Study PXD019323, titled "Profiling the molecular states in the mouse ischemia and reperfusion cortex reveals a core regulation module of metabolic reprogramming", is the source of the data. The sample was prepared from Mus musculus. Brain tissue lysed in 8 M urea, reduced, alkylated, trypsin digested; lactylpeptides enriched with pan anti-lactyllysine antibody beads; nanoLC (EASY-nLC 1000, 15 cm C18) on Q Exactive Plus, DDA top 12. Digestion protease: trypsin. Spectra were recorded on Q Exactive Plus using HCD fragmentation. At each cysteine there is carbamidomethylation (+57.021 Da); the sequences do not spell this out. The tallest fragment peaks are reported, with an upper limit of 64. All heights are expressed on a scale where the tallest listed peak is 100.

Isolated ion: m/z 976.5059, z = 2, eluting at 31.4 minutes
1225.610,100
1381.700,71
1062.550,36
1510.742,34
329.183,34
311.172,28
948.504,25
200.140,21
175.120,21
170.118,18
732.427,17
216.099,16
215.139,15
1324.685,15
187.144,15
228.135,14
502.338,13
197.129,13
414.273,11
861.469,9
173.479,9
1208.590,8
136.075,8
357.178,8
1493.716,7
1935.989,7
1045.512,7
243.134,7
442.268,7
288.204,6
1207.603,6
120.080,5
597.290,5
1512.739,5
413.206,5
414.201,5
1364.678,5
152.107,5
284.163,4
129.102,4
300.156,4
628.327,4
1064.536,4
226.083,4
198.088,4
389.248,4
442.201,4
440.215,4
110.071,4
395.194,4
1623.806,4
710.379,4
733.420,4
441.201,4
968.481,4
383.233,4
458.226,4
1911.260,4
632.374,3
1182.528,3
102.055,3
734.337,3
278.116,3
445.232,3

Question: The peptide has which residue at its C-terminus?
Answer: R = arginine.

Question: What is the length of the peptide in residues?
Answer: It has 16 residues.

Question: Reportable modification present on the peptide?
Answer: Yes. Modification entry: hydroxyisobutyrylation on K14.

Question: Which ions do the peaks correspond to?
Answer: 175.12 -> y1 +R, 288.20 -> y2 +L, 502.34 -> y3 +K[+86.0368], 732.43 -> y5 +TE, 861.47 -> y6 +E, 948.50 -> y7 +S, 1062.55 -> y8 +N, 1225.61 -> y9 +Y, 1324.69 -> y10 +V, 1381.70 -> y11 +G, 1510.74 -> y12 +E, 215.14 -> b2 +LT, 329.18 -> b3 +N, 442.27 -> b4 +L, 628.33 -> b6 +EG, 1045.51 -> y8-NH3, 1207.60 -> y9-H2O, 1208.59 -> y9-NH3, 1364.68 -> y11-NH3, 1493.72 -> y12-NH3, 197.13 -> b2-H2O, 311.17 -> b3-H2O, 710.38 -> b7-NH3, 187.14 -> a2, 414.27 -> a4, 198.09 -> internal TN-H2O, 200.14 -> internal NL-CO, 216.10 -> internal TN, 228.14 -> internal NL, 243.13 -> internal LE, 278.12 -> internal YN, 300.16 -> internal LEG, 357.18 -> internal NLE, 414.20 -> internal NLEG, 445.23 -> internal TEK[+86.0368], 458.23 -> internal TNLE, 102.06 -> immonium E, 136.08 -> immonium Y

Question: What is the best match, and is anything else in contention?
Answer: {"LTNLEGVYNSETEK[+86.0368]LR": "90%"}

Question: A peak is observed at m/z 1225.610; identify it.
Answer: The ion observed at m/z 1225.610 is y9. It represents the last 9 residues (YNSETEKLR), charge 1+.

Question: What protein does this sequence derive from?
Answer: Unconventional myosin-Va (Myo5a, Q99104), residues 950 to 965.

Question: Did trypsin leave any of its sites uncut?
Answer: No site was missed.